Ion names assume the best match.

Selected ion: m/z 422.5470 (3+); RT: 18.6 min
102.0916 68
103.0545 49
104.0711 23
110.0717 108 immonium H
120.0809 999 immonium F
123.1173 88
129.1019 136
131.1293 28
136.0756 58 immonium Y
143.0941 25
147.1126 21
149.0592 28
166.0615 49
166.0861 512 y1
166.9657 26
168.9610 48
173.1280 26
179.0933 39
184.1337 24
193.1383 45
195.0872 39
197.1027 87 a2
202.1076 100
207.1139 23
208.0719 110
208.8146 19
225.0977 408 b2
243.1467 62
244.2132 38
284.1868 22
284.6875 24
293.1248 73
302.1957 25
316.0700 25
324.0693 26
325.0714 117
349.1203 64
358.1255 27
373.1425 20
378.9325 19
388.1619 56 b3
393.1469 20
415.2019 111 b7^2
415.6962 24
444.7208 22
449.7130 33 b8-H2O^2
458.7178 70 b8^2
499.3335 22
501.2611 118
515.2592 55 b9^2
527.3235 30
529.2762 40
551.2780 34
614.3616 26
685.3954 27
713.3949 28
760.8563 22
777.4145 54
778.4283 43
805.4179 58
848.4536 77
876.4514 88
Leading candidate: SHYDGIRSLAF, probability 90%
Mods: none | Formula: C57H84N16O17 | Monoisotopic mass: 1264.6200 Da | Precursor mass error: -0.7 ppm | Share of listed intensity explained: 52% | Cleavages seen: 6 of 10 | Precursor neutral mass: 1264.619 Da | Residues the ladder does not order: S1-H2, D4-R7

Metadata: This sample is of Homo sapiens origin. Experimental condition: material: kidney tumour tissue; clinical group: renal cell carcinoma; extract: HLA class I immunopeptides (W6/32 immunoprecipitation); fraction: 5. Was there a digestion step? No, the peptides were measured without protease treatment. The experiment used Q Exactive HF as its mass spectrometer.